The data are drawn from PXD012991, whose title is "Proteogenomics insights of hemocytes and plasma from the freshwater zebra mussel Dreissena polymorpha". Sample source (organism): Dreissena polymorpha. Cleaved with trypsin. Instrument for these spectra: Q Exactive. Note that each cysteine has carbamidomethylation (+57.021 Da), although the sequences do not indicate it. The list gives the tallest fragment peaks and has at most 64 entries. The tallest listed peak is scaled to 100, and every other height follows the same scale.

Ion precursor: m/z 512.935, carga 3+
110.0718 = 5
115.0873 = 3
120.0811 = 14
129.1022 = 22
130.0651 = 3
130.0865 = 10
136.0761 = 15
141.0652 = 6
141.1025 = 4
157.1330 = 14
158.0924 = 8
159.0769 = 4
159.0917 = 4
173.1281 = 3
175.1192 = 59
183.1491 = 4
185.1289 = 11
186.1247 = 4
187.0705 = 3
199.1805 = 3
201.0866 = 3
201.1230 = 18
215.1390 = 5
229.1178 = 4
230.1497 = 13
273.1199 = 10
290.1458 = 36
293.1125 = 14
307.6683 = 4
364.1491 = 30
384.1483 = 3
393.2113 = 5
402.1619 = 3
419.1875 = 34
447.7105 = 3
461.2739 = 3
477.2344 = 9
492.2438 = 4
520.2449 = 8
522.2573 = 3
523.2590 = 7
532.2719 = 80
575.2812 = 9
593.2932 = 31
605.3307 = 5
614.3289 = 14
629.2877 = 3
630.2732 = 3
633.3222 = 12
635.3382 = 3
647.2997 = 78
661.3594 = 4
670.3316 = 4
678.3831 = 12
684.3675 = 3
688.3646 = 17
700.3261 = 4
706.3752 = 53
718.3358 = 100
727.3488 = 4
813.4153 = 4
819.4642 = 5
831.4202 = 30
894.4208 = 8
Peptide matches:
1) TKYEAIIADLEDR, firm
Modified residues: none | Elemental formula: C67H109N17O24 | Matched intensity: 81% | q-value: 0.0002 | Neutral mass: 1535.783 Da | Residues the ladder does not order: T1-K2
What each peak is: 136.0761 [imm(Y)] | 157.1330 [int(AI-CO)] | 158.0924 [y1-NH3] | 159.0769 [int(AD-CO)] | 175.1192 [y1] | 185.1289 [int(AI)] | 187.0705 [int(AD)] | 201.0866 [int(EA)] | 201.1230 [int(DL-CO)] | 229.1178 [int(DL)] | 230.1497 [b2] | 273.1199 [y2-NH3] | 290.1458 [y2] | 293.1125 [int(YE)] | 364.1491 [int(YEA)] | 393.2113 [b3] | 402.1619 [y3-NH3] | 419.1875 [y3] | 477.2344 [int(YEAI)] | 492.2438 [int(KYEA)] | 522.2573 [b4] | 532.2719 [y4] | 575.2812 [b5-H2O] | 593.2932 [b5] | 629.2877 [y5-H2O] | 630.2732 [y5-NH3] | 647.2997 [y5] | 678.3831 [a6] | 688.3646 [b6-H2O] | 700.3261 [y6-H2O] | 706.3752 [b6] | 718.3358 [y6] | 813.4153 [y7-H2O] | 819.4642 [b7] | 831.4202 [y7]